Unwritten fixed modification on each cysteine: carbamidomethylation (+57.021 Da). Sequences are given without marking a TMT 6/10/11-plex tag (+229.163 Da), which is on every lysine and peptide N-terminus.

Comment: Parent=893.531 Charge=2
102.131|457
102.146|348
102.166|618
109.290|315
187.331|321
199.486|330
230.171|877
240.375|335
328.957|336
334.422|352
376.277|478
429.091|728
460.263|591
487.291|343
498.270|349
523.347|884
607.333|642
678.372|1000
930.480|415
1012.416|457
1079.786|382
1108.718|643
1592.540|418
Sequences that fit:
- ETFAPILYVFK, almost certain, 99%
Mods: only the fixed ones | Calculated monoisotopic mass: 1785.0482 Da | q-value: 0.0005 | Neutral mass: 1785.047 Da | Residues the ladder does not order: E1-T2, P5-V9
Explained peaks: intact tag (230.171), y1 (376.277), b2 (460.263), internal PILY (487.291), y2 (523.347), b3 (607.333), b4 (678.372)

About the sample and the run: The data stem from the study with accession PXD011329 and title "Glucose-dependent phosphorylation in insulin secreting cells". Organism(s): Rattus norvegicus. The sample: strain: INS-1E; material: cell lysate; medium: Krebs-Ringer bicarbonate HEPES buffer; multiplexed conditions: high glucose 16.7 mM and low glucose 2.5 mM at 5, 30 and 60 min. The protease used was trypsin. Instrument used: LTQ Orbitrap Elite.